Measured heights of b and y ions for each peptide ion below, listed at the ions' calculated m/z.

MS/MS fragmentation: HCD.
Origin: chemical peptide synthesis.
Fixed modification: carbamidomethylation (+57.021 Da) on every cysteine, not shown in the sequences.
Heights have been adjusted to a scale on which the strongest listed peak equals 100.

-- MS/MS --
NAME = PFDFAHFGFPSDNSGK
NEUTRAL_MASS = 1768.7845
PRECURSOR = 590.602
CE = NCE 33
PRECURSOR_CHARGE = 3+
Peak m/z, Abundance, Annotation
147.113, 40.4, y1
204.134, 23.8, y2
245.128, 39.3, b2
291.166, 16.5, y3
352.664, 24.2, y7^2
358.164, 43.4, b6^2
360.155, 30.6, b3
405.209, 36.0, y4
460.208, 32.6, b8^2
507.224, 9.4, b4
520.236, 23.9, y5
578.261, 20.8, b5
596.773, 23.5, y11^2
607.268, 20.6, y6
704.321, 100.0, y7
705.826, 10.3, y13^2
715.320, 24.7, b6
763.339, 23.9, y14^2
836.873, 34.5, y15^2
851.389, 19.5, y8
908.411, 47.4, y9
919.410, 11.1, b8
1055.479, 33.4, y10

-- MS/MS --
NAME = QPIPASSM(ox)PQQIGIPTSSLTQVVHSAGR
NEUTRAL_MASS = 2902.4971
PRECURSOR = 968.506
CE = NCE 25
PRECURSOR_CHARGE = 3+
Peak m/z, Abundance, Annotation
175.119, 6.9, y1
226.119, 13.5, b2
339.203, 36.6, b3
390.210, 13.5, y4
527.268, 19.3, y5
577.817, 7.9, y11^2
621.333, 6.2, y12^2
626.337, 6.8, y6
720.384, 100.0, y14^2
725.405, 7.9, y7
805.436, 23.1, y16^2
828.392, 10.4, b8
861.979, 10.3, y17^2
954.512, 11.7, y9
1038.563, 42.7, y20^2
1112.081, 22.8, y21^2
1155.597, 12.5, y22^2
1181.562, 10.2, b11
1199.113, 14.3, y23^2
1283.158, 37.2, y25^2
1439.760, 58.8, y14
1464.752, 12.0, b14

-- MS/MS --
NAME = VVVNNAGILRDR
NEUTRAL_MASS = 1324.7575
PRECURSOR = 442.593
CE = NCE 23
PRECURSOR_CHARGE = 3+
Peak m/z, Abundance, Annotation
175.119, 1.6, y1
199.144, 15.4, b2
290.146, 0.1, y2
298.213, 0.8, b3
336.711, 0.1, y5^2
365.222, 0.4, y6^2
400.741, 0.7, y7^2
412.255, 0.1, b4
457.762, 2.8, y8^2
514.783, 17.7, y9^2
526.298, 0.1, b5
559.331, 0.1, y4
564.318, 100.0, y10^2
576.330, 0.1, b11^2
597.336, 0.1, b6
613.852, 13.6, y11^2
729.437, 0.1, y6

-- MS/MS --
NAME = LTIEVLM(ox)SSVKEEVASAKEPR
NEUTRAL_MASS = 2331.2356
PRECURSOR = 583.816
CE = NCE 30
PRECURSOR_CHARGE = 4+
Peak m/z, Abundance, Annotation
175.119, 5.0, y1
215.139, 93.3, b2
265.158, 3.2, y4^2
272.172, 65.1, y2
300.677, 2.1, y5^2
379.711, 9.2, y7^2
401.214, 5.7, y3
429.246, 9.9, y8^2
457.266, 4.0, b4
493.767, 3.0, y9^2
506.270, 4.0, y14^3
529.309, 9.5, y4
555.282, 14.5, y15^3
558.288, 5.3, y10^2
592.977, 47.2, y16^3
600.346, 9.1, y5
622.336, 7.2, y11^2
626.000, 78.1, y17^3
669.014, 100.0, y18^3
671.870, 6.1, y12^2
687.378, 19.5, y6
706.709, 92.6, y19^3
715.386, 15.0, y13^2
740.391, 35.9, y20^3
758.416, 14.1, y7
758.902, 29.3, y14^2
832.420, 35.0, y15^2
857.484, 11.1, y8
888.962, 37.5, y16^2
938.496, 21.2, y17^2
986.527, 3.4, y9
1003.017, 21.9, y18^2
1115.569, 3.5, y10

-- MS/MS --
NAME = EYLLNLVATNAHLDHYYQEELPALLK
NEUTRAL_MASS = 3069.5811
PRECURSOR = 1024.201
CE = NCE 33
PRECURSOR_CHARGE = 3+
Peak m/z, Abundance, Annotation
147.113, 11.5, y1
260.197, 15.8, y2
293.113, 100.0, b2
373.281, 15.2, y3
406.197, 49.9, b3
444.318, 4.5, y4
519.281, 6.2, b4
541.371, 71.5, y5
633.324, 8.2, b5
654.455, 11.8, y6
746.408, 6.2, b6
783.497, 4.9, y7
845.477, 1.9, b7
912.540, 3.8, y8
934.981, 5.8, y15^2
970.499, 6.5, y16^2
1040.599, 4.7, y9
1078.045, 6.8, y18^2
1113.563, 16.0, y19^2
1163.097, 12.6, y20^2
1203.662, 6.7, y10
1219.639, 3.3, y21^2
1276.661, 6.5, y22^2
1333.203, 3.7, y23^2
1366.725, 4.8, y11
1503.784, 4.9, y12
1618.811, 4.4, y13

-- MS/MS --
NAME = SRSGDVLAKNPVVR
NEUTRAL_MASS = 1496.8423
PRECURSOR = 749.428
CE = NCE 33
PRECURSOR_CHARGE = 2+
Peak m/z, Abundance, Annotation
175.119, 51.6, y1
244.140, 13.4, b2
274.187, 4.2, y2
331.172, 4.7, b3
373.256, 2.2, y3
470.309, 16.1, y4
503.221, 100.0, b5
514.778, 7.3, b10^2
563.304, 6.6, b11^2
584.346, 13.6, y11^2
584.352, 13.6, y5
602.289, 5.4, b6
612.838, 4.9, b12^2
627.862, 6.5, y12^2
662.373, 7.8, b13^2
705.912, 3.0, y13^2
712.446, 10.3, y6
715.373, 5.7, b7
783.484, 16.2, y7
786.410, 8.8, b8
896.568, 17.5, y8
914.505, 9.6, b9
995.636, 73.3, y9
1028.548, 17.5, b10
1110.663, 2.1, y10
1125.601, 2.3, b11
1167.684, 6.4, y11
1224.670, 3.0, b12
1254.716, 20.0, y12
1323.738, 12.8, b13

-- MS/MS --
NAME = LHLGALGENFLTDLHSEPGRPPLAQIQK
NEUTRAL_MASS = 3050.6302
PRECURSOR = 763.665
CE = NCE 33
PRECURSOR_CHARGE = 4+
Peak m/z, Abundance, Annotation
147.113, 22.3, y1
251.150, 100.0, b2
275.171, 6.4, y2
364.234, 26.0, b3
388.255, 4.2, y3
421.256, 4.3, b4
492.293, 15.2, b5
602.862, 12.5, y11^2
605.377, 7.6, b6
667.369, 11.1, y18^3
667.383, 11.1, y12^2
710.899, 15.5, y13^2
716.392, 6.7, y19^3
754.406, 12.5, y20^3
779.428, 20.2, y14^2
816.427, 14.7, y22^3
816.431, 14.7, b15^2
835.970, 11.9, y15^2
893.484, 16.6, y16^2
905.484, 13.2, b9
924.468, 11.0, b17^2
934.503, 9.9, y26^3
944.008, 24.7, y17^2
1000.550, 20.5, y18^2
1052.552, 10.9, b10
1204.716, 7.9, y11
1224.138, 13.4, y22^2